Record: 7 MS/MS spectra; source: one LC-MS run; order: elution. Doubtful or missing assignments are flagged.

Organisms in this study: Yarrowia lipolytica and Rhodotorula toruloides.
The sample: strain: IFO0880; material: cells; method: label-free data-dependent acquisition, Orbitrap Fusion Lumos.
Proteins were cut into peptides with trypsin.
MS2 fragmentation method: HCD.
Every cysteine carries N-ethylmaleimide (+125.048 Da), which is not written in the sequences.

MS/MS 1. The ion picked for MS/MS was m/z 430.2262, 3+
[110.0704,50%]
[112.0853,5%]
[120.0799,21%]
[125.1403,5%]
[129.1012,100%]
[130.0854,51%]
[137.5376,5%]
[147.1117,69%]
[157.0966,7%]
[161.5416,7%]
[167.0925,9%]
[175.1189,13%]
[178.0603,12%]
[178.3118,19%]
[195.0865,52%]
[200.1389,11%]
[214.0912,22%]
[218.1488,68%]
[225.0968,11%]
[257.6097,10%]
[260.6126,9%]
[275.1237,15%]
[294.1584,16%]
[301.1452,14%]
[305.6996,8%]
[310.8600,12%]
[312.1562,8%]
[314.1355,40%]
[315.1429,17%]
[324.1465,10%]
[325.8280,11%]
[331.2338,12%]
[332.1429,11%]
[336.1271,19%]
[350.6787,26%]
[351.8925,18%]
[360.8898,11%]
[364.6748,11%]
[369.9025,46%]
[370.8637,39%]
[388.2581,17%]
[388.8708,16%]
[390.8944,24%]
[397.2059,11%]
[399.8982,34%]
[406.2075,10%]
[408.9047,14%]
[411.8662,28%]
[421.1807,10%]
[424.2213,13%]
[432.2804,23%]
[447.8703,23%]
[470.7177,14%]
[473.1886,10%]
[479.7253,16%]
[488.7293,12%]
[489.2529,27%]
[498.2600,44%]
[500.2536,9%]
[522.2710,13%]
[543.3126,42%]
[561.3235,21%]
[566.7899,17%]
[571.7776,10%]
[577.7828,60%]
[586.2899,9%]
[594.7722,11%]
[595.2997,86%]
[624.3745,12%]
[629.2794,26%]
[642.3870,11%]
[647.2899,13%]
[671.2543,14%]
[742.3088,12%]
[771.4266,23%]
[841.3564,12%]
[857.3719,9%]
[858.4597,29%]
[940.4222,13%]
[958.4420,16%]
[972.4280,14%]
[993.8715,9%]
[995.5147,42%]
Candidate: VGHHSEVE[Dehydrated]TLAK 30%; else VGHHSE[Dehydrated]VETLAK 25%; else VGHHS[Dehydrated]EVETLAK 10%
Marked peaks (best match): 110.0704 [Imm-H], 129.1012 [a2], 130.0854 [y1-NH3], 147.1117 [y1], 157.0966 [b2], 167.0925 [internal GH-CO], 195.0865 [internal GH], 200.1389 [y2-H2O], 218.1488 [y2], 225.0968 [internal HS], 275.1237 [internal HH], 294.1584 [b3], 312.1562 [internal VE[Dehydrated]T], 315.1429 [b6-H2O 2+], 324.1465 [b6 2+], 331.2338 [y3], 364.6748 [b7-H2O 2+], 397.2059 [y11 3+], 424.2213 [precursor-H2O 3+], 432.2804 [y4], 470.7177 [b9-H2O 2+], 479.7253 [b9 2+], 489.2529 [y9-H2O 2+], 498.2600 [y9 2+], 543.3126 [y5], 566.7899 [y10 2+], 571.7776 [b11 2+], 586.2899 [y11-H2O 2+], 595.2997 [y11 2+], 624.3745 [y6-H2O], 629.2794 [b6-H2O], 642.3870 [y6], 647.2899 [b6], 771.4266 [y7], 858.4597 [y8], 940.4222 [b9-H2O], 958.4420 [b9], 995.5147 [y9]

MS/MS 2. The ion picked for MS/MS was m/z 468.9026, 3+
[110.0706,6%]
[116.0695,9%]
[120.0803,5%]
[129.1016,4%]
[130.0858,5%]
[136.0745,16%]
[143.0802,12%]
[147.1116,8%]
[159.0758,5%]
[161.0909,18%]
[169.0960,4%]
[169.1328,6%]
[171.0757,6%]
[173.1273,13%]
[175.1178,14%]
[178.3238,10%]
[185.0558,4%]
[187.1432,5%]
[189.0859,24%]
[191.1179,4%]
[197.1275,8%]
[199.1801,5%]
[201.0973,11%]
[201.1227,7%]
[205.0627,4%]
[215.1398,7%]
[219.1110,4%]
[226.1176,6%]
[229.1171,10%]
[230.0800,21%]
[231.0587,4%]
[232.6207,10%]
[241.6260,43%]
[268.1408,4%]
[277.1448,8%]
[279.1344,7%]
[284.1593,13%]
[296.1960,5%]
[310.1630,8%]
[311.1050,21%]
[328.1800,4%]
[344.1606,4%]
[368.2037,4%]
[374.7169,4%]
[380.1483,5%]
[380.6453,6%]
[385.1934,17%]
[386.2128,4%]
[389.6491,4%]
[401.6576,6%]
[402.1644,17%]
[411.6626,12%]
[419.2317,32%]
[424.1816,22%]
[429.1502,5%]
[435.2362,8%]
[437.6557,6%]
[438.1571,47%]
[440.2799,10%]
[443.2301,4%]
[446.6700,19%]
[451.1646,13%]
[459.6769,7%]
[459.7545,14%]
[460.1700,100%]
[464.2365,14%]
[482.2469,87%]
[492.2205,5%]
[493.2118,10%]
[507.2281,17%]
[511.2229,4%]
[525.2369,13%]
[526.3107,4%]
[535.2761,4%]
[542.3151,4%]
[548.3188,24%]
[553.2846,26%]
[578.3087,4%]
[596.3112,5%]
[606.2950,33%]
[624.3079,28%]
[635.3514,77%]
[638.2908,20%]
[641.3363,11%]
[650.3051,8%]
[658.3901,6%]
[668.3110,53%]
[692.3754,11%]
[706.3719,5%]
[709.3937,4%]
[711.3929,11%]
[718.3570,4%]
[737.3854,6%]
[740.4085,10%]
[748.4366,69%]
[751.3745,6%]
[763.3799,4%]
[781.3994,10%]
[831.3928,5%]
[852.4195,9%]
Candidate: YM[Oxidation]ITVIDAPGH[Oxidation]R 70%
Marked peaks: 110.0706 [Imm-H], 136.0745 [Imm-Y], 175.1178 [y1], 226.1176 [internal APG], 241.6260 [y4 2+], 277.1448 [y5 2+], 310.1630 [y2-H2O], 311.1050 [b2], 385.1934 [y3], 424.1816 [b3], 464.2365 [y4-H2O], 482.2469 [y4], 507.2281 [b4-H2O], 525.2369 [b4], 553.2846 [y5], 596.3112 [a5], 606.2950 [b5-H2O], 624.3079 [b5], 650.3051 [y6-H2O], 668.3110 [y6], 709.3937 [a6], 737.3854 [b6], 763.3799 [y7-H2O], 781.3994 [y7], 852.4195 [b7]

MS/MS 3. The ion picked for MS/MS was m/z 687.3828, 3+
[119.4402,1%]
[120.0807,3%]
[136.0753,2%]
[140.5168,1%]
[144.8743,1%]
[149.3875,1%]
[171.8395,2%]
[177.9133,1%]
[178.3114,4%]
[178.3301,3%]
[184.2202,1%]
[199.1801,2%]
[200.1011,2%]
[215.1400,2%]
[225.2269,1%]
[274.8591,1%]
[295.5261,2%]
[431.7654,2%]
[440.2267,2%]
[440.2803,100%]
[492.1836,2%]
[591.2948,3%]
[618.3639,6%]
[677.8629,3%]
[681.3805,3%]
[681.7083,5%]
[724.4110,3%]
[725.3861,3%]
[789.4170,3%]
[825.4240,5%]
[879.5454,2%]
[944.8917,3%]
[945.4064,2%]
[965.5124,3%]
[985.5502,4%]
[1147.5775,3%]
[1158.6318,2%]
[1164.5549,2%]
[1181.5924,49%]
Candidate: IGATNRPDQIDPALLRPGR 60%
Marked peaks: 431.7654 [y8-NH3 2+], 440.2803 [y8 2+], 591.2948 [b11 2+], 618.3639 [y11 2+], 681.3805 [precursor-H2O 3+], 681.7083 [precursor-NH3 3+], 724.4110 [y13 2+], 825.4240 [b8], 879.5454 [y8], 965.5124 [y18-NH3 2+], 1164.5549 [b11-NH3], 1181.5924 [b11]

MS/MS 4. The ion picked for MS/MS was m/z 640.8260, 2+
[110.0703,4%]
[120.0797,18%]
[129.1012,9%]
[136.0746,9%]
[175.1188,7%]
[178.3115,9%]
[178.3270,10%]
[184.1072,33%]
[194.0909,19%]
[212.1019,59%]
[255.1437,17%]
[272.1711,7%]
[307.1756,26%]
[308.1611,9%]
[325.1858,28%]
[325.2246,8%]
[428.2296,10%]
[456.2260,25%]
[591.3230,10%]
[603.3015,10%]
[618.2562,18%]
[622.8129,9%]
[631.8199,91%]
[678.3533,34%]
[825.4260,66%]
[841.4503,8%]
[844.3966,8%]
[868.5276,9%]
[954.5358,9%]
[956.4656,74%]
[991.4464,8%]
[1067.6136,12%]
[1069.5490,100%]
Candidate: QT[Dehydrated]LMFSATFPR 90%
Share of listed intensity explained: 84%
Bonds covered: 7 of 10
Order taken from the database: Q1-T2, A7-F9
Marked peaks: 120.0797 [Imm-F], 175.1188 [y1], 184.1072 [a2], 194.0909 [b2-H2O], 212.1019 [b2], 255.1437 [y2-NH3], 272.1711 [y2], 307.1756 [b3-H2O], 308.1611 [b3-NH3], 325.1858 [b3], 428.2296 [a4], 456.2260 [b4], 591.3230 [y5], 603.3015 [b5], 631.8199 [precursor-H2O 2+], 678.3533 [y6], 825.4260 [y7], 844.3966 [b8-H2O], 956.4656 [y8], 1069.5490 [y9]

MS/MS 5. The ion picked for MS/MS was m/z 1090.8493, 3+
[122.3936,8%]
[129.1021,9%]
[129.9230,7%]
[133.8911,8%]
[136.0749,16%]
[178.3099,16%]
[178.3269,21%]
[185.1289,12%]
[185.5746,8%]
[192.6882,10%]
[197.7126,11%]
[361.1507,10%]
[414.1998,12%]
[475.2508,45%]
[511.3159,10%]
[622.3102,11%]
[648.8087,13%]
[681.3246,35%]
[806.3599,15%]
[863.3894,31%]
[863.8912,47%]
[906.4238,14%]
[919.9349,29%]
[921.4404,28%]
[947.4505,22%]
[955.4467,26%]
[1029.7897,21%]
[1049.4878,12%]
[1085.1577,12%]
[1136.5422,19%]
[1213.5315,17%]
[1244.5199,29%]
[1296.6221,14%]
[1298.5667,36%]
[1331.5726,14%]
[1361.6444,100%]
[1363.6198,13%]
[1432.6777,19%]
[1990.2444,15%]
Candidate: FN[Deamidated]GGGHINHTLFWENLAPQSQGGGQFPSSGK 70%; else FNGGGHIN[Deamidated]HTLFWENLAPQSQGGGQFPSSGK 10%
Marked peaks (best match): 129.1021 [y1-H2O], 185.1289 [internal LA], 475.2508 [y5], 622.3102 [y6], 648.8087 [b12 2+], 681.3246 [y14 2+], 806.3599 [b14 2+], 863.3894 [b15 2+], 863.8912 [b15 2+ isotope], 919.9349 [b16 2+], 921.4404 [y10], 955.4467 [b17 2+], 1049.4878 [y11], 1085.1577 [precursor-NH3 3+], 1136.5422 [y12], 1296.6221 [b12], 1361.6444 [y14], 1432.6777 [y15]

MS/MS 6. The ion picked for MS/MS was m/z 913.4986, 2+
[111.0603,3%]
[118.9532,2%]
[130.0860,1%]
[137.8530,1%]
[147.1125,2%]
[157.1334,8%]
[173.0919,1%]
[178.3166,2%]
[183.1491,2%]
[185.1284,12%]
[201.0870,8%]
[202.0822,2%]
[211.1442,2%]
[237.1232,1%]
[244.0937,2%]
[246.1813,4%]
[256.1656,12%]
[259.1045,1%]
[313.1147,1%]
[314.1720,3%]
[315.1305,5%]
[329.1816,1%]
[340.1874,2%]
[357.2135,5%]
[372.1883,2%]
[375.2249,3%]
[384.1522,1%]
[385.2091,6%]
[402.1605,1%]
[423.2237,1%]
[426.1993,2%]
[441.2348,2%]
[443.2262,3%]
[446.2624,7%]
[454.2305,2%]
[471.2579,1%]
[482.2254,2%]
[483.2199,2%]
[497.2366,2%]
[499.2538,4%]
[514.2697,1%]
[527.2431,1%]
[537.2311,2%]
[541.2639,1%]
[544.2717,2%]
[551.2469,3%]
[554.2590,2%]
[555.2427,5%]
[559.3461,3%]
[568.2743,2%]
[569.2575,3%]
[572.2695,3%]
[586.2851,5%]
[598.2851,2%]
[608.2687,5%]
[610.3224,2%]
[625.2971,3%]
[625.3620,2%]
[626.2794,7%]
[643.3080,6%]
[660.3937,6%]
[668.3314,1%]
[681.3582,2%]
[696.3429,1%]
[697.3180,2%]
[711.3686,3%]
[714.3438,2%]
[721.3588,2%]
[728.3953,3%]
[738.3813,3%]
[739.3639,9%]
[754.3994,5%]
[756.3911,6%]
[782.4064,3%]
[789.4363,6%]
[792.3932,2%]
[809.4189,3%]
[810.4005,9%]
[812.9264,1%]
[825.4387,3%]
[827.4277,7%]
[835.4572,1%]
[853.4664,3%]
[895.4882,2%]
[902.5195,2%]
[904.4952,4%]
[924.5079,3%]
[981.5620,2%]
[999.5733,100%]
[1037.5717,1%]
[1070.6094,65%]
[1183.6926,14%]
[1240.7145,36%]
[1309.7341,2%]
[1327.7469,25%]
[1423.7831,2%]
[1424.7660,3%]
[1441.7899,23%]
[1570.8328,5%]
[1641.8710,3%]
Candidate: ALAENSGLAPIETLAEVK 99%
Share of listed intensity explained: 84%
Bonds covered: 16 of 17
Order taken from the database: A1-L2
Marked peaks: 130.0860 [y1-NH3], 147.1125 [y1], 157.1334 [a2], 173.0919 [internal AE-CO], 183.1491 [internal PI-CO], 185.1284 [b2], 201.0870 [internal AE], 202.0822 [internal NS], 211.1442 [internal PI], 244.0937 [internal EN], 246.1813 [y2], 256.1656 [b3], 259.1045 [internal NSG], 314.1720 [internal LAE], 315.1305 [internal AEN], 329.1816 [internal SGLA], 340.1874 [internal PIE], 357.2135 [y3-H2O], 372.1883 [internal NSGL], 375.2249 [y3], 385.2091 [b4], 402.1605 [internal AENS], 441.2348 [internal PIET], 446.2624 [y4], 471.2579 [a5], 482.2254 [b5-NH3], 499.2538 [b5], 559.3461 [y5], 568.2743 [b6-H2O], 569.2575 [b6-NH3], 586.2851 [b6], 625.2971 [b7-H2O], 626.2794 [b7-NH3], 643.3080 [b7], 660.3937 [y6], 728.3953 [a8], 738.3813 [b8-H2O], 739.3639 [b8-NH3], 756.3911 [b8], 789.4363 [y7], 809.4189 [b9-H2O], 810.4005 [b9-NH3], 812.9264 [y16-NH3 2+], 827.4277 [b9], 902.5195 [y8], 904.4952 [precursor-H2O 2+], 981.5620 [y9-H2O], 999.5733 [y9], 1037.5717 [b11], 1070.6094 [y10], 1183.6926 [y11], 1240.7145 [y12], 1309.7341 [y13-H2O], 1327.7469 [y13], 1423.7831 [y14-H2O], 1424.7660 [y14-NH3], 1441.7899 [y14], 1570.8328 [y15], 1641.8710 [y16]

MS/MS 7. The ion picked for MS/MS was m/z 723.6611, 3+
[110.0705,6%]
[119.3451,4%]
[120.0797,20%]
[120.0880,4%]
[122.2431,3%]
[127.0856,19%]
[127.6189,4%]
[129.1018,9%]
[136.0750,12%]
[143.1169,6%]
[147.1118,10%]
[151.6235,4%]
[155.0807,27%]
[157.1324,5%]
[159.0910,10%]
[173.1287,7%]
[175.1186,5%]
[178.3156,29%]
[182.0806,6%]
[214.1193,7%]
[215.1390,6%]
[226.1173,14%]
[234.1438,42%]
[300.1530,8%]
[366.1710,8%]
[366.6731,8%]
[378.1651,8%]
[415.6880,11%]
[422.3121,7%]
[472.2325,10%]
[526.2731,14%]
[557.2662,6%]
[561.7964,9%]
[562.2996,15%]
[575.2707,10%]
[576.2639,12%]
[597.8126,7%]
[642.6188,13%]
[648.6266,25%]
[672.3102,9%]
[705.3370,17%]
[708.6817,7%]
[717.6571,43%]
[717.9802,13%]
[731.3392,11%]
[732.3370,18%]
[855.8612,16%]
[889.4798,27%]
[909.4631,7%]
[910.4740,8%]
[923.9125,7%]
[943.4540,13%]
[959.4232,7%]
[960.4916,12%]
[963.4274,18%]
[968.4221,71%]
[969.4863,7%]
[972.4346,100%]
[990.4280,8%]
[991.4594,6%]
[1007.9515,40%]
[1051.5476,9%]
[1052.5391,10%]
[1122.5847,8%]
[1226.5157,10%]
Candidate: GPAPLNLEIPEYDFPEDSK plus a calcium ion in place of two protons (+37.947 Da), site not determined 40%
Marked peaks: 120.0797 [Imm-F], 127.0856 [a2], 129.1018 [y1-H2O], 136.0750 [Imm-Y], 147.1118 [y1], 155.0807 [b2], 226.1173 [b3], 234.1438 [y2], 557.2662 [y5-H2O], 575.2707 [y5], 648.6266 [y16 3+], 717.6571 [precursor-H2O 3+], 717.9802 [precursor-NH3 3+], 923.9125 [y15 2+], 943.4540 [b9], 963.4274 [y16-H2O 2+], 972.4346 [y16 2+], 1007.9515 [y17 2+], 1226.5157 [y10]